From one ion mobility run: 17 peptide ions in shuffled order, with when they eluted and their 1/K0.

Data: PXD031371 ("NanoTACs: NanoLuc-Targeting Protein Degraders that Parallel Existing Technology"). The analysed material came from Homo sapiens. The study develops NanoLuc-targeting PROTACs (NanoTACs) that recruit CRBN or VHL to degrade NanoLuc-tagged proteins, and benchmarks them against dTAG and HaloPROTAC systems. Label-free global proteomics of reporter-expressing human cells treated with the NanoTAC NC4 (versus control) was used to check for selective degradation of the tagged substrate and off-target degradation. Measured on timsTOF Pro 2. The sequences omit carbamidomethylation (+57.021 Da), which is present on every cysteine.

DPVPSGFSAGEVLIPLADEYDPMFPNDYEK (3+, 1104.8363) RT 114.5 min; 1/K0 = 1.059
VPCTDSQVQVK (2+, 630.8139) RT 39.5 min; 1/K0 = 0.921
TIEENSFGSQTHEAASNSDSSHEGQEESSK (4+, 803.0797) RT 41.4 min; 1/K0 = 0.975
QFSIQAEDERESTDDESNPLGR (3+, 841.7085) RT 68.0 min; 1/K0 = 0.930
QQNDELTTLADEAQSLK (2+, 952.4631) RT 92.4 min; 1/K0 = 1.122
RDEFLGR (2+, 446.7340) RT 35.8 min; 1/K0 = 0.783
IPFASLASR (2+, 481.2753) RT 67.9 min; 1/K0 = 0.811
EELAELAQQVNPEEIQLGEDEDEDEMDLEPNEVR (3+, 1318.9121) RT 105.2 min; 1/K0 = 1.162
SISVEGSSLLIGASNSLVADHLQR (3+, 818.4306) RT 96.6 min; 1/K0 = 1.079
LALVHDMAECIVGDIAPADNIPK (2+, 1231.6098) RT 103.0 min; 1/K0 = 1.326
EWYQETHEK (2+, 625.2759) RT 36.5 min; 1/K0 = 0.904
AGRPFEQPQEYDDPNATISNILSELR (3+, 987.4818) RT 106.6 min; 1/K0 = 1.015
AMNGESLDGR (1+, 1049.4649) RT 36.9 min; 1/K0 = 1.427
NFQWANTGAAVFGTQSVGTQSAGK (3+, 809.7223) RT 91.1 min; 1/K0 = 1.048
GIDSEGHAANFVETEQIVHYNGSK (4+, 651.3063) RT 70.5 min; 1/K0 = 0.877
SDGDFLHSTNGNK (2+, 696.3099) RT 37.9 min; 1/K0 = 0.932
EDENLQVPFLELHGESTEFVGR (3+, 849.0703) RT 98.9 min; 1/K0 = 0.955